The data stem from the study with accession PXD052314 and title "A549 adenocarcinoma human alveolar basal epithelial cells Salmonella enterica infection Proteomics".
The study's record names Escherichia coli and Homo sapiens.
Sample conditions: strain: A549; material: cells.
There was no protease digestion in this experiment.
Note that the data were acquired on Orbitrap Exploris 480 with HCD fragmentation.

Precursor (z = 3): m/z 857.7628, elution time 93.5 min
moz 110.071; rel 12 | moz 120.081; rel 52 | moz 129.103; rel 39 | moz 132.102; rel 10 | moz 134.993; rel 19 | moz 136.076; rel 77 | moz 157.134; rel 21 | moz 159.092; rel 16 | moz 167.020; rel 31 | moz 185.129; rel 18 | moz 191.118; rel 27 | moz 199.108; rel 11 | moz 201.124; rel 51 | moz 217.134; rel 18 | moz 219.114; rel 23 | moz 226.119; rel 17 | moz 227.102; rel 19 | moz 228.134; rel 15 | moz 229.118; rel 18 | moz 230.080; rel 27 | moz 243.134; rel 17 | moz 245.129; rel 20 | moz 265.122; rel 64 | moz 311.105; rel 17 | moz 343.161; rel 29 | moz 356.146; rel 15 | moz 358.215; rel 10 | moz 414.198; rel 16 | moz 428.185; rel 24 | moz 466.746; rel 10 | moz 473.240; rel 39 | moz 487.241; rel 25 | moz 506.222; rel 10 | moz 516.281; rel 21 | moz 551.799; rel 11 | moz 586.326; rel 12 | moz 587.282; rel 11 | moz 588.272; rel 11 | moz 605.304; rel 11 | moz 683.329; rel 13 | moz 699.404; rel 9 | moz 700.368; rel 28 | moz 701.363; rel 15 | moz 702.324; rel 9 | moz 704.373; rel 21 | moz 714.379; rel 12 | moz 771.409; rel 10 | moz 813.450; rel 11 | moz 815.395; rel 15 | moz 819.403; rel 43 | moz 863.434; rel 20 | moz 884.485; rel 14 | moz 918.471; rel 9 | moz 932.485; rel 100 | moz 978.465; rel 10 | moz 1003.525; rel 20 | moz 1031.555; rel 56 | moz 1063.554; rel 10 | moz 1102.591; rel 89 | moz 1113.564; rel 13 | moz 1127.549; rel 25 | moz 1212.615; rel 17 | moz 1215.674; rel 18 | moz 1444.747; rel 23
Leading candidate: AFNSGKVDIVAINDPFIDLNYM(+15.99)V
Confidence in the match: 0.99
Lower-ranked matches: none close
Mods: oxidation on M22
Chemical formula: C117H179N27O36S
Mass error: -2.4 ppm
Backbone bonds with an ion: 12 of 22
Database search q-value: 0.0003
Organism: Homo sapiens
Neutral mass: 2570.267 Da
Residues the ladder does not order: A1-F2, N3-K6, N13-D14, F16-N20, M22-V23
Explained peaks:
moz 110.071; rel 12; annotation unknown | moz 120.081; rel 52; annotation F immonium | moz 129.103; rel 39; annotation unknown | moz 132.102; rel 10; annotation unknown | moz 134.993; rel 19; annotation unknown | moz 136.076; rel 77; annotation Y immonium | moz 157.134; rel 21; annotation internal AI-28 | moz 159.092; rel 16; annotation unknown | moz 167.020; rel 31; annotation unknown | moz 185.129; rel 18; annotation internal AI | moz 191.118; rel 27; annotation a2 | moz 199.108; rel 11; annotation unknown | moz 201.124; rel 51; annotation y2-64 | moz 217.134; rel 18; annotation internal PF-28 | moz 219.114; rel 23; annotation b2 | moz 226.119; rel 17; annotation unknown | moz 227.102; rel 19; annotation unknown | moz 228.134; rel 15; annotation internal IN | moz 229.118; rel 18; annotation internal DI | moz 230.080; rel 27; annotation unknown | moz 243.134; rel 17; annotation unknown | moz 245.129; rel 20; annotation internal PF | moz 265.122; rel 64; annotation y2 | moz 311.105; rel 17; annotation internal YM(+15.99) | moz 343.161; rel 29; annotation internal IND | moz 356.146; rel 15; annotation unknown | moz 358.215; rel 10; annotation internal PFI | moz 414.198; rel 16; annotation internal AIND | moz 428.185; rel 24; annotation y3 | moz 466.746; rel 10; annotation b9^2+ | moz 473.240; rel 39; annotation internal DPFI | moz 487.241; rel 25; annotation unknown | moz 506.222; rel 10; annotation internal DLNY | moz 516.281; rel 21; annotation b10^2+ | moz 551.799; rel 11; annotation b11^2+ | moz 586.326; rel 12; annotation internal PFIDL | moz 587.282; rel 11; annotation unknown | moz 588.272; rel 11; annotation unknown | moz 605.304; rel 11; annotation b6 | moz 683.329; rel 13; annotation unknown | moz 699.404; rel 9; annotation unknown | moz 700.368; rel 28; annotation internal PFIDLN | moz 701.363; rel 15; annotation unknown | moz 702.324; rel 9; annotation unknown | moz 704.373; rel 21; annotation b7 | moz 714.379; rel 12; annotation unknown | moz 771.409; rel 10; annotation b15^2+ | moz 813.450; rel 11; annotation unknown | moz 815.395; rel 15; annotation unknown | moz 819.403; rel 43; annotation b8 | moz 863.434; rel 20; annotation unknown | moz 884.485; rel 14; annotation unknown | moz 918.471; rel 9; annotation unknown | moz 932.485; rel 100; annotation b9 | moz 978.465; rel 10; annotation unknown | moz 1003.525; rel 20; annotation unknown | moz 1031.555; rel 56; annotation b10 | moz 1063.554; rel 10; annotation b20-18^2+ | moz 1102.591; rel 89; annotation b11 | moz 1113.564; rel 13; annotation unknown | moz 1127.549; rel 25; annotation y9 | moz 1212.615; rel 17; annotation unknown | moz 1215.674; rel 18; annotation b12 | moz 1444.747; rel 23; annotation b14